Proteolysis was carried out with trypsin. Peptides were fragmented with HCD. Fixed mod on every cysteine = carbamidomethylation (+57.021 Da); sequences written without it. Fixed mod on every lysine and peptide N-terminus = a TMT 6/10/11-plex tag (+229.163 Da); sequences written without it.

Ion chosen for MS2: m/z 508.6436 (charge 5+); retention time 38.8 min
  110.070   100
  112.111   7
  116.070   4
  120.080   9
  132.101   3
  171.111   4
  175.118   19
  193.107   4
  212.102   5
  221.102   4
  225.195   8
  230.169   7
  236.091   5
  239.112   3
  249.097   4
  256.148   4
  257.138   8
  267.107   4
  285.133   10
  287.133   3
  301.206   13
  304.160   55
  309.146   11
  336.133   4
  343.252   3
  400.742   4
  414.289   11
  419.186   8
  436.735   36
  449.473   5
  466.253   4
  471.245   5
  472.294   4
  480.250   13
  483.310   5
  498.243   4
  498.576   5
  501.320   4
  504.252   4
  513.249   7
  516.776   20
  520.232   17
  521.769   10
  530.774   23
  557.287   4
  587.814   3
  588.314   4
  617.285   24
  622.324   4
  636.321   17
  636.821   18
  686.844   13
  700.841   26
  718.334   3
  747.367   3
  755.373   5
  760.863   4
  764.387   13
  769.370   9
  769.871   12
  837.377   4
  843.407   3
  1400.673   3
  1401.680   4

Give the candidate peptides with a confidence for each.
LEREDSTPNEHFHTPTDER, 99%

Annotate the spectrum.
m/z 110.070: imm. H
m/z 304.160: y2
m/z 436.735: b5^2
m/z 700.841: b10^2
m/z 617.285: y5
m/z 530.774: b7^2
m/z 175.118: y1
m/z 636.821: b9^2 M+1
m/z 520.232: y4
m/z 636.321: b9^2
m/z 480.250: b6^2
m/z 769.871: b11^2 M+1
m/z 309.146: y5^2
m/z 521.769: b7-H2O^2
m/z 285.133: internal HF
m/z 120.080: imm. F
m/z 769.370: b11^2
m/z 419.186: y3
m/z 257.138: internal HF-CO
m/z 513.249: b11^3
m/z 230.169: intact tag
m/z 471.245: b6-H2O^2
m/z 212.102: internal PN
m/z 837.377: y7-H2O
m/z 1401.680: b10 M+1
m/z 249.097: internal EH-H2O
m/z 267.107: internal EH
m/z 221.102: internal HT-H2O
m/z 760.863: b11-NH3^2
m/z 472.294: b2
m/z 343.252: b1
m/z 1400.673: b10
m/z 239.112: internal HT
m/z 287.133: y2-NH3
m/z 718.334: y6